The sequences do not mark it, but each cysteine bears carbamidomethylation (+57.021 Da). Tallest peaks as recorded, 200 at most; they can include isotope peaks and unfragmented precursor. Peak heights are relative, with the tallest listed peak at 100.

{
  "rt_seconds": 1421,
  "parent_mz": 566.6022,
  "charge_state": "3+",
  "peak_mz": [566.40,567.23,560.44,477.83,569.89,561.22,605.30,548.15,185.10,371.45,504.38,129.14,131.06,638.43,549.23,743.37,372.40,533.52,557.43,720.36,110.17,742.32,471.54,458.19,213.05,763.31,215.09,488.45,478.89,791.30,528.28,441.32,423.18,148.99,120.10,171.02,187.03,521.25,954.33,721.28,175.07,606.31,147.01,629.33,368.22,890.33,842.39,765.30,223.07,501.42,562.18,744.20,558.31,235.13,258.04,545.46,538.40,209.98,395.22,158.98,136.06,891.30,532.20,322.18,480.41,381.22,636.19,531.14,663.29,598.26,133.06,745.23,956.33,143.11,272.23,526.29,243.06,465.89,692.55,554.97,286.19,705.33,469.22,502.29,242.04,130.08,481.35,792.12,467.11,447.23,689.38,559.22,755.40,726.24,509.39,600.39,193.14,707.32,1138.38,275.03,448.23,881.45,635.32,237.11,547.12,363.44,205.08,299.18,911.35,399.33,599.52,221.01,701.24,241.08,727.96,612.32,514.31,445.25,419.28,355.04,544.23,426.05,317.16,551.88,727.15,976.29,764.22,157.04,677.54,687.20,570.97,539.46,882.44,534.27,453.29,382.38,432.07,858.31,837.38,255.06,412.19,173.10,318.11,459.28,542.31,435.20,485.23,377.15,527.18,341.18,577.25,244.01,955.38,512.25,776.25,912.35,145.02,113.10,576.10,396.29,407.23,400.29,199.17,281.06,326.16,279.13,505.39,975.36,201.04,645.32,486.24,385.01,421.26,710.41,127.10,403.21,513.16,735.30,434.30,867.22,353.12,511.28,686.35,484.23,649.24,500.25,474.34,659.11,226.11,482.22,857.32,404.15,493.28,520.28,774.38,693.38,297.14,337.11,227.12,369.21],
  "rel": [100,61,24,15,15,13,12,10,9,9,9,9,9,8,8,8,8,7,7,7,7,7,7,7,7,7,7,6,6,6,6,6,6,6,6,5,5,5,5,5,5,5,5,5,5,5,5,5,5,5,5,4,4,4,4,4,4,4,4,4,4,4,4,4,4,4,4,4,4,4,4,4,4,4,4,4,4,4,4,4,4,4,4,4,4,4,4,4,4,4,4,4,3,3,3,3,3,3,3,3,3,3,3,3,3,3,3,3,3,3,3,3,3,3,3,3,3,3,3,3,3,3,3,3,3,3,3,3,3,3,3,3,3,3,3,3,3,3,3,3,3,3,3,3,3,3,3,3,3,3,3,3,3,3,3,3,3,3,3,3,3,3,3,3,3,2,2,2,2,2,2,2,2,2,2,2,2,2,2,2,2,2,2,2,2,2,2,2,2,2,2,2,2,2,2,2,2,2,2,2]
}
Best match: N(+0.98)GLHHPSPDHFWPR
Match probability: 98%
Modifications: deamidation on N1 | Molecular formula: C78H104N24O20 | Calculated mass: 1696.7859 Da | Mass error: -0.6 ppm | Share of listed intensity explained: 13% | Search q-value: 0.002 | Neutral mass: 1696.785 Da
Fragment matches:
m/z 110.17: imm H
m/z 120.10: imm F
m/z 158.98: imm W
m/z 173.10: b2
m/z 175.07: y1
m/z 272.23: y2
m/z 286.19: b3
m/z 423.18: b4
m/z 458.19: y3
m/z 459.28: y3 iso1
m/z 477.83: y7²⁺
m/z 569.89: y9²⁺
m/z 605.30: y4
m/z 606.31: y4 iso1
m/z 638.43: y10²⁺
m/z 742.32: y5
m/z 857.32: y6
m/z 954.33: y7
m/z 955.38: y7 iso1
m/z 956.33: b9

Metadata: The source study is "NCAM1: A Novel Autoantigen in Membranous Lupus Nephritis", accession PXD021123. Species of origin: Homo sapiens. The sample: material: frozen kidney biopsy tissue; extract: IgG co-immunoprecipitation (protein G beads). Enzyme: trypsin. Precursors were fragmented using HCD; instrument: Orbitrap Fusion Lumos. Fragment masses are of low resolution, good to about 0.5 m/z.